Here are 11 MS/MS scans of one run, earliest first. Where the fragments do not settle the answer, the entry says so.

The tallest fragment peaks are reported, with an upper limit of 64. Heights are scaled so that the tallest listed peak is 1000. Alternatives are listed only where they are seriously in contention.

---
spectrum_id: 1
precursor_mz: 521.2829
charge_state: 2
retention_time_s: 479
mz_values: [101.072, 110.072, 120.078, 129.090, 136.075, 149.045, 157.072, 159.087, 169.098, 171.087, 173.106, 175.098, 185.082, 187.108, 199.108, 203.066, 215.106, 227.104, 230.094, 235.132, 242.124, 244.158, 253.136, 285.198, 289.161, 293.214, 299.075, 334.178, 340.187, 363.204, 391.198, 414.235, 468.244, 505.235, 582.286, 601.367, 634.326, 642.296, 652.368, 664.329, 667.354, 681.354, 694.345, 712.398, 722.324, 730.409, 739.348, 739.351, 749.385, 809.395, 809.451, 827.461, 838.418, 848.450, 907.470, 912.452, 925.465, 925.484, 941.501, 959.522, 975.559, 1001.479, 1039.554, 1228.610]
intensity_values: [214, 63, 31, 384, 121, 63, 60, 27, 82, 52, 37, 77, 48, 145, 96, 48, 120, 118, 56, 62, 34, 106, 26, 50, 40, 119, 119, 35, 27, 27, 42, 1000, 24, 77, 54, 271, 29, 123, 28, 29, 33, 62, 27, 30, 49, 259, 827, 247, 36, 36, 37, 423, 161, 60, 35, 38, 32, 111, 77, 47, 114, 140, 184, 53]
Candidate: unknown
Neutral mass: 1040.551 Da

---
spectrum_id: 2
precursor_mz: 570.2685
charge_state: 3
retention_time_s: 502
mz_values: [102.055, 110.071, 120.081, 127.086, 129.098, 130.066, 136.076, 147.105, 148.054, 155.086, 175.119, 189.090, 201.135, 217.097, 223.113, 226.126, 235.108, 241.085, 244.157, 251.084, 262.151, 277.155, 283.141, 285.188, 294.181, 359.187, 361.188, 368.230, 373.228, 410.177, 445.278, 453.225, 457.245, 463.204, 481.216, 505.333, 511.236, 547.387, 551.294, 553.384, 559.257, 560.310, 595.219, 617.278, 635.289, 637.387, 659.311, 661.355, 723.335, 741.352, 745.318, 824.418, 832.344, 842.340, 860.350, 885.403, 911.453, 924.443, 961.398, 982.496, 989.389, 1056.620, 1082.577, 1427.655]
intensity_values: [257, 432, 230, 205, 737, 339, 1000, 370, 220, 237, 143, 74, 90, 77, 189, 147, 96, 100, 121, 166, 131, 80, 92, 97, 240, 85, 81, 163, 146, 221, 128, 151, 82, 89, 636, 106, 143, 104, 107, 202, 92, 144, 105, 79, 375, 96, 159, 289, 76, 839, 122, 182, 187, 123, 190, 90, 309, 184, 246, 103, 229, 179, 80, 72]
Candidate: DFQGLNSGGDSRPDSR with an M+1 precursor (0.60); or something else (0.40)
Neutral mass: 1707.784 Da (M+1 peak)
Peak assignments:
m/z 120.08: imm(F)
m/z 175.12: y1
m/z 189.09: y3^2+
m/z 235.11: a2
m/z 262.15: y2
m/z 359.19: y6^2+
m/z 659.31: y13^2+
m/z 723.34: y14^2+
m/z 745.32: b7-NH3
m/z 1427.66: y14-H2O

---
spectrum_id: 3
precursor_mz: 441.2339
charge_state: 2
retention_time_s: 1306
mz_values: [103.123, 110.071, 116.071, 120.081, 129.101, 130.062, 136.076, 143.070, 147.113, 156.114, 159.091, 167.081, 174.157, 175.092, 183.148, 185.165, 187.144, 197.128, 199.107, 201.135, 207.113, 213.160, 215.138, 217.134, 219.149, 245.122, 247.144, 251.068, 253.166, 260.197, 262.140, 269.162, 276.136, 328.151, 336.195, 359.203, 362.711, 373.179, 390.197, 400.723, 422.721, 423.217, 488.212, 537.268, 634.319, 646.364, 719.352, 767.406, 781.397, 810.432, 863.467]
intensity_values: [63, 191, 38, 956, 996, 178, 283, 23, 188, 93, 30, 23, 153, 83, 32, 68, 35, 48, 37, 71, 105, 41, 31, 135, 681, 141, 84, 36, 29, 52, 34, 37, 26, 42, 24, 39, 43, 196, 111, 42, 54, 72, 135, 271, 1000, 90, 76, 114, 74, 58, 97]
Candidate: FVPFQDK with an M+1 precursor (0.98)
Molecular formula: C43H61N9O11
Intensity explained: 60%
Neutral mass: 880.453 Da (M+1 peak)
Peak assignments:
m/z 120.08: imm(F)
m/z 129.10: y1-H2O
m/z 147.11: y1
m/z 197.13: internal VP
m/z 219.15: a2
m/z 247.14: b2
m/z 262.14: y2
m/z 276.14: internal FQ
m/z 390.20: y3
m/z 488.21: internal PFQD
m/z 537.27: y4
m/z 634.32: y5

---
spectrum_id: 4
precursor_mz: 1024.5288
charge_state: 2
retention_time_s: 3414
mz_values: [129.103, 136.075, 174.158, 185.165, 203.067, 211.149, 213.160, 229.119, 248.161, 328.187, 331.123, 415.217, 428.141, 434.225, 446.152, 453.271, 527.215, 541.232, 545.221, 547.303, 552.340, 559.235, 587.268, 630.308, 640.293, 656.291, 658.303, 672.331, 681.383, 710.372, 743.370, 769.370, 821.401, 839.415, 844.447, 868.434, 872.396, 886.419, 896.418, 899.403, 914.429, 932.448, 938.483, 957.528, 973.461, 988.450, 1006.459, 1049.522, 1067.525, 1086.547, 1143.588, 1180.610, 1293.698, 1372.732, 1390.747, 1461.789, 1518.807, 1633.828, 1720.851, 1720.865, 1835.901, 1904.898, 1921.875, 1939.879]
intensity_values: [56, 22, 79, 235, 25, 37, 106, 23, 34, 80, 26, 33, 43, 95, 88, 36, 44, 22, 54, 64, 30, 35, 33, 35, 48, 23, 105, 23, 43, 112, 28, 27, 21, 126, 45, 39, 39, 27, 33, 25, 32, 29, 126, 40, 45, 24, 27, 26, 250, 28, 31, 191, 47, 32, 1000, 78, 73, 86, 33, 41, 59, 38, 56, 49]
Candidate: VIDSN(deam)GAPLIEVEYLGETK (0.99)
Molecular formula: C91H146N20O33
Intensity explained: 76%
Neutral mass: 2047.043 Da
Peak assignments:
m/z 129.10: y1-H2O
m/z 136.08: imm(Y)
m/z 185.17: a2
m/z 203.07: internal DS
m/z 213.16: b2
m/z 229.12: internal ID
m/z 248.16: y2
m/z 328.19: b3
m/z 331.12: internal SN(deam)GA
m/z 415.22: b4
m/z 434.23: y4
m/z 453.27: internal PLIE
m/z 547.30: y5
m/z 552.34: internal PLIEV
m/z 587.27: b6
m/z 630.31: a7
m/z 640.29: b7-H2O
m/z 658.30: b7
m/z 681.38: internal PLIEVE
m/z 710.37: y6
m/z 821.40: y7-H2O
m/z 839.42: y7
m/z 868.43: b9
m/z 938.48: y8
m/z 1049.52: y9-H2O
m/z 1067.53: y9
m/z 1180.61: y10
m/z 1293.70: y11
m/z 1372.73: y12-H2O
m/z 1390.75: y12
m/z 1461.79: y13
m/z 1518.81: y14
m/z 1633.83: y15
m/z 1720.87: y16
m/z 1835.90: y17

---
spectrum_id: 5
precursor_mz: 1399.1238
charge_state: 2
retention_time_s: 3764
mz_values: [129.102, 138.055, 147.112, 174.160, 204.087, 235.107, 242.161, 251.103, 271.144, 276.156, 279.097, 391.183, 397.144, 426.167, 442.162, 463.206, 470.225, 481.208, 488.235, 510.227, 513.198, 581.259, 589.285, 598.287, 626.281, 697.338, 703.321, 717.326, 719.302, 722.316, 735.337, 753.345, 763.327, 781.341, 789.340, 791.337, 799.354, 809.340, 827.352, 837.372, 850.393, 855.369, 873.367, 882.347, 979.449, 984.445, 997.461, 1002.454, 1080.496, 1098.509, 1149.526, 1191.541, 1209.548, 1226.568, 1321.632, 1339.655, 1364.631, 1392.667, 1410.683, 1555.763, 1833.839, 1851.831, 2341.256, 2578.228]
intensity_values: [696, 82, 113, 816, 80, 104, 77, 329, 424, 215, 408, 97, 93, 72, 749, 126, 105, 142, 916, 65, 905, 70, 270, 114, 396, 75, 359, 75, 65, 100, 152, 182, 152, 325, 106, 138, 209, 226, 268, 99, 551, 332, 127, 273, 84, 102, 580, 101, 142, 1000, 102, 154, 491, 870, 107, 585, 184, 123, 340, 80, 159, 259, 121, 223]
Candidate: KENSLDWEDWQYFARNCGAFGMK with an M+2 precursor (0.60); or something else (0.40)
Neutral mass: 2796.233 Da (M+2 peak)
Peak assignments:
m/z 129.10: y1-H2O
m/z 147.11: y1
m/z 789.34: b12-NH3^2+
m/z 827.35: y8
m/z 984.45: b8-H2O
m/z 1002.45: b8
m/z 1364.63: y12

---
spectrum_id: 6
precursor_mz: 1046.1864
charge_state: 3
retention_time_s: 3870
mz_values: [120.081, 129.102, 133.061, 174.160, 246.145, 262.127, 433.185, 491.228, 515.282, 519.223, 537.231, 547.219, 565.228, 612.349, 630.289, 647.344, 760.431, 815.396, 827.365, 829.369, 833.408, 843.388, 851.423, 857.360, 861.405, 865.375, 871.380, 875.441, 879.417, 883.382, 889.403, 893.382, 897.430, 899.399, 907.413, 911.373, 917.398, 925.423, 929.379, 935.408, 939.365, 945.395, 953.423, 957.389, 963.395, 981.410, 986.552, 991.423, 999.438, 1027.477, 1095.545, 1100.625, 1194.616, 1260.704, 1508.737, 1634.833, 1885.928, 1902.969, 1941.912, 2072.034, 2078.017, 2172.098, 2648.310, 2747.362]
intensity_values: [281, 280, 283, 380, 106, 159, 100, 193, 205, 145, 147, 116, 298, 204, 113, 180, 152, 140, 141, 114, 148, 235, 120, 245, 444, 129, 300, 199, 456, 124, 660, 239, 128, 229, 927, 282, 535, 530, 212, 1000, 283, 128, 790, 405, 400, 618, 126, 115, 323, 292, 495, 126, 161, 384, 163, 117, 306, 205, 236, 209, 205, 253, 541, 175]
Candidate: GPSFVGDLTLAHEGFVGGAEVGYDISAGAVSR with an M+1 precursor (0.90)
Molecular formula: C139H211N37O46
Intensity explained: 16%
Neutral mass: 3135.537 Da (M+1 peak)
Peak assignments:
m/z 120.08: imm(F)
m/z 647.34: y7
m/z 760.43: y8
m/z 875.44: y9
m/z 897.43: y19-H2O^2+
m/z 1095.55: y11
m/z 1194.62: y12
m/z 1508.74: y16
m/z 1941.91: b20
m/z 2078.02: y21
m/z 2648.31: y27
m/z 2747.36: y28

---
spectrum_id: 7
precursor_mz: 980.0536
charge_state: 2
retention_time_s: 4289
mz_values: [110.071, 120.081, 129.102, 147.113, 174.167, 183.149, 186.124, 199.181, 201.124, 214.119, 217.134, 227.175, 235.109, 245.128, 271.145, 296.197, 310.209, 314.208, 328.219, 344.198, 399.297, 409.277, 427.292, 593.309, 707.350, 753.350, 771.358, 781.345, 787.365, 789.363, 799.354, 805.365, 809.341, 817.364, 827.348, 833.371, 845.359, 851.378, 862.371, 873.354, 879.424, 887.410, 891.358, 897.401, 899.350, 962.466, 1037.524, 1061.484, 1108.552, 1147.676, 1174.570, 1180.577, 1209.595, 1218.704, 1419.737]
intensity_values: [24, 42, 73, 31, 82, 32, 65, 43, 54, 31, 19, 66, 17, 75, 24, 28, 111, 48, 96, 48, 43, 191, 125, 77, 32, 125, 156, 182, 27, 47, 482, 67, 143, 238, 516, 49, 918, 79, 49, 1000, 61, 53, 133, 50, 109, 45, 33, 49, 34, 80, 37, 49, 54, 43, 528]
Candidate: IITVIPLTADVYADDIVK (0.90)
Molecular formula: C91H151N19O28
Intensity explained: 21%
Neutral mass: 1958.093 Da
Peak assignments:
m/z 129.10: y1-H2O
m/z 147.11: y1
m/z 199.18: a2
m/z 227.18: b2
m/z 310.21: b3-H2O
m/z 328.22: b3
m/z 399.30: a4
m/z 409.28: b4-H2O
m/z 427.29: b4
m/z 1037.52: y9
m/z 1108.55: y10
m/z 1209.60: y11
m/z 1419.74: y13

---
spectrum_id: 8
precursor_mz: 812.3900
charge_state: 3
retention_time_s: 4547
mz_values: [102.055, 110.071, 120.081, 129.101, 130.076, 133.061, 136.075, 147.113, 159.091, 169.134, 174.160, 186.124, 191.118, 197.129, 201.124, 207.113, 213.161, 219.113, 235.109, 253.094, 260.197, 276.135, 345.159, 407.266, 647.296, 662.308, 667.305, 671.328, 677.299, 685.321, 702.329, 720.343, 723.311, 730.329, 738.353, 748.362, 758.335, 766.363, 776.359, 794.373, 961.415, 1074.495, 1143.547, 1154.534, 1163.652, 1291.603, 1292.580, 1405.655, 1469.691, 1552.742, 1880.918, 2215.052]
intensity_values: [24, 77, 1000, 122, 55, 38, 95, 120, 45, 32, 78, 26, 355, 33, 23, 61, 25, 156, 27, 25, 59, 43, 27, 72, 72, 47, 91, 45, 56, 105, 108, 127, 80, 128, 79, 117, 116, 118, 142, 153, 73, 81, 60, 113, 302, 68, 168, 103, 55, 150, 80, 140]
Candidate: FAGNYDLVFLHCEVSLCDFIK with an M+2 precursor (0.75); or FAGN(deam)YDLVFLHCEVSLCDFIK with an M+1 precursor (0.10); or something else (0.15)
The extra dalton could be deamidation or an isotope peak.
Neutral mass: 2434.148 Da (M+2 peak)
Peak assignments (top candidate):
m/z 102.06: imm(E)
m/z 110.07: imm(H)
m/z 120.08: imm(F)
m/z 129.10: y1-H2O
m/z 136.08: imm(Y)
m/z 147.11: y1
m/z 191.12: a2
m/z 201.12: internal SL
m/z 213.16: internal LV
m/z 219.11: b2
m/z 260.20: y2
m/z 276.14: b3
m/z 407.27: y3
m/z 647.30: y11^2+
m/z 1143.55: y20^2+
m/z 1880.92: y16
m/z 2215.05: y19

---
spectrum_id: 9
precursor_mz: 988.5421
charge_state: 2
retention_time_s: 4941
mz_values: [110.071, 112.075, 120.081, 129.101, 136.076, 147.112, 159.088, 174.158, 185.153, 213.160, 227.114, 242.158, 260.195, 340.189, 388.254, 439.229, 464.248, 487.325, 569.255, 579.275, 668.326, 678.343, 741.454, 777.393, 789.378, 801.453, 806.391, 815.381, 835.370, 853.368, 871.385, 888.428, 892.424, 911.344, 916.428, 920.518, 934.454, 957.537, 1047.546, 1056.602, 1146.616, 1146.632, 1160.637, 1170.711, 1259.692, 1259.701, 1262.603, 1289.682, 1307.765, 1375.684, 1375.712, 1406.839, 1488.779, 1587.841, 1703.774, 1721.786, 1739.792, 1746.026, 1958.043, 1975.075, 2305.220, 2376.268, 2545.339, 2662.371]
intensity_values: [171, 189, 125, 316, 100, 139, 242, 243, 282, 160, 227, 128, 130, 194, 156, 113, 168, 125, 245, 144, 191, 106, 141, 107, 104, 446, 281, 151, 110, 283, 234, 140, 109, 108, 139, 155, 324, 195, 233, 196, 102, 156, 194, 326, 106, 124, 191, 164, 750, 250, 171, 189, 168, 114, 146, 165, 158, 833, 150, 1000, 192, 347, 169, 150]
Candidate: NDPELVHSIEQLLVQIK with an M+1 precursor (0.90)
Molecular formula: C88H147N23O28
Intensity explained: 34%
Neutral mass: 1975.070 Da (M+1 peak)
Peak assignments:
m/z 110.07: imm(H)
m/z 129.10: y1-H2O
m/z 147.11: y1
m/z 260.20: y2
m/z 340.19: internal PEL
m/z 388.25: y3
m/z 487.33: y4
m/z 569.26: b5
m/z 668.33: b6
m/z 892.42: b8
m/z 1170.71: y10
m/z 1262.60: b11
m/z 1307.77: y11
m/z 1375.68: b12
m/z 1406.84: y12
m/z 1488.78: b13
m/z 1587.84: b14
m/z 1746.03: y15

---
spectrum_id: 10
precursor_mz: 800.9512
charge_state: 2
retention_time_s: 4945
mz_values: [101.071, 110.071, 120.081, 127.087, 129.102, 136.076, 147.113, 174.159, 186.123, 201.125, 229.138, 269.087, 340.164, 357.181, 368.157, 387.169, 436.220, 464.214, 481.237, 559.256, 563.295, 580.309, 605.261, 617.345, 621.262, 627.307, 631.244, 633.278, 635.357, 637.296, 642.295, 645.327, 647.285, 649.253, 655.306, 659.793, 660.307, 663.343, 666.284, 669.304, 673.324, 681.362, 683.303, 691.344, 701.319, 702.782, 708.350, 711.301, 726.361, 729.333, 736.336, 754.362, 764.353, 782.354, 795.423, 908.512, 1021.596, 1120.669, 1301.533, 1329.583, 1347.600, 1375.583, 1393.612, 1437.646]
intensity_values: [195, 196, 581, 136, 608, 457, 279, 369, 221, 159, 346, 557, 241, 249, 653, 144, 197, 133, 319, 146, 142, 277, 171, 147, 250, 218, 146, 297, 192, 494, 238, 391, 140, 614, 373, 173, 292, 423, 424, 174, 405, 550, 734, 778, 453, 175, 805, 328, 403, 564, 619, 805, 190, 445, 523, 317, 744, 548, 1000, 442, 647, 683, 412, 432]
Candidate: D(-h2o)GNVLVILTDVYGIK (0.85); or something else (0.15)
Molecular formula: C74H121N17O22
Intensity explained: 23%
Neutral mass: 1599.888 Da
Peak assignments:
m/z 129.10: y1-H2O
m/z 136.08: imm(Y)
m/z 147.11: y1
m/z 269.09: b3
m/z 340.16: a4
m/z 368.16: b4
m/z 464.21: b5-NH3
m/z 481.24: b5
m/z 580.31: b6
m/z 795.42: y7
m/z 908.51: y8
m/z 1021.60: y9
m/z 1120.67: y10

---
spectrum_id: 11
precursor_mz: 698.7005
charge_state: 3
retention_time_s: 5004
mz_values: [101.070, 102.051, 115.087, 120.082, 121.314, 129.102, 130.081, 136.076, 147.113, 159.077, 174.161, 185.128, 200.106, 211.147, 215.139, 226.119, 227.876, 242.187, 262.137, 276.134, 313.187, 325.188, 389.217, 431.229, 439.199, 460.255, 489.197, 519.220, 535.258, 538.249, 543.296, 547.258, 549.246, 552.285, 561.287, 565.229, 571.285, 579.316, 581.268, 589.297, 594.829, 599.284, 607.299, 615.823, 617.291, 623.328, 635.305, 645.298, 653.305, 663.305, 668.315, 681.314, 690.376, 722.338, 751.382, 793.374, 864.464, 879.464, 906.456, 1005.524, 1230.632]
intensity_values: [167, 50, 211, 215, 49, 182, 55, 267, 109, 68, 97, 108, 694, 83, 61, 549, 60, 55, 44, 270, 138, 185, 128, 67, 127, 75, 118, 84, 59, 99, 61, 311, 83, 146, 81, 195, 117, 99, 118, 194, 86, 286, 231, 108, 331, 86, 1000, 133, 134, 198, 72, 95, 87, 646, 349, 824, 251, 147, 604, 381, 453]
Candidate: AQIFQYLPQVLASPFEDK (0.99)
Molecular formula: C99H148N22O28
Intensity explained: 71%
Neutral mass: 2093.080 Da
Peak assignments:
m/z 101.07: imm(Q)
m/z 120.08: imm(F)
m/z 129.10: y1-H2O
m/z 136.08: imm(Y)
m/z 147.11: y1
m/z 159.08: internal AS
m/z 185.13: internal LA
m/z 200.11: b2
m/z 226.12: internal PQ
m/z 262.14: y2
m/z 276.13: internal FQ
m/z 313.19: b3
m/z 325.19: internal PQV
m/z 389.22: internal QIF
m/z 439.20: internal FQY
m/z 460.26: b4
m/z 489.20: internal PFED
m/z 538.25: y4
m/z 552.29: internal IFQY
m/z 571.29: b5-NH3
m/z 615.82: y11^2+
m/z 617.29: y5-H2O
m/z 635.31: y5
m/z 722.34: y6
m/z 751.38: b6
m/z 793.37: y7
m/z 864.46: b7
m/z 906.46: y8
m/z 1005.52: y9
m/z 1230.63: y11

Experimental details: Cleavage enzyme: trypsin.